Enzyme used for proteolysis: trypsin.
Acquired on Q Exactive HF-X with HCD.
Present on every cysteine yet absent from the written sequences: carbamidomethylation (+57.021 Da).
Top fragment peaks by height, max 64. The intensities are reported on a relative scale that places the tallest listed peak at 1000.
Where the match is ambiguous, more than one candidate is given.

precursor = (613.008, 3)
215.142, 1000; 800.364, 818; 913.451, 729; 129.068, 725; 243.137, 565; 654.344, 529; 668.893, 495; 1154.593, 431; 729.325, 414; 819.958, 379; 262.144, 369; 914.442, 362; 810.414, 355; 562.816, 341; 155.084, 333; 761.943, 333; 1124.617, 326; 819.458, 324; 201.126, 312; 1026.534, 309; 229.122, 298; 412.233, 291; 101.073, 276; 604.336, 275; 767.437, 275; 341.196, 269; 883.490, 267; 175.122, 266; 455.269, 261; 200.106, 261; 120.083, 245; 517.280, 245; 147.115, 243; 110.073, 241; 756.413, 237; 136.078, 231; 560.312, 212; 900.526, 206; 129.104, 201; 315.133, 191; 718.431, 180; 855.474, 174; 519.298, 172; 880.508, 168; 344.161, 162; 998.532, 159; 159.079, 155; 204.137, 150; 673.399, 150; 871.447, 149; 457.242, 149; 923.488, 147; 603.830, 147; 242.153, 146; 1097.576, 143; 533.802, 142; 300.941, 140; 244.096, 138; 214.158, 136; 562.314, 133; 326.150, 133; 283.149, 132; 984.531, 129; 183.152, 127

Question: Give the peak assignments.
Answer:
  147.12 y1
  262.14 y2
  560.31 y5
  673.40 y6
  900.53 y8
  519.30 y9 2+
  1124.62 y10
  562.82 y10 2+
  668.89 y12 2+
  718.43 y13 2+
  761.94 y14 2+
  819.46 y15 2+
  883.49 y17 2+
  129.07 b2
  200.11 b3
  315.13 b4
  129.10 y1-H2O
  101.07 a2
  244.10 internal-GAD
  455.27 internal-NIIN
  110.07 imm. H
  819.96 y15 2+ isotope

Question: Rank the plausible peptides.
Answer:
1. AGADSVLVSHNIINAIDK: 99%
Further peaks fit a co-eluting peptide: IEGDGPIGAIIADSDAHGK, 3+, precursor 612.65. Ions: y2 204.14, b2 243.14, y3 341.20, y4 412.23, y7 729.33, y8 800.36, b9 810.41, y9 913.45, y10 1026.53, y11 1097.58, y12 1154.59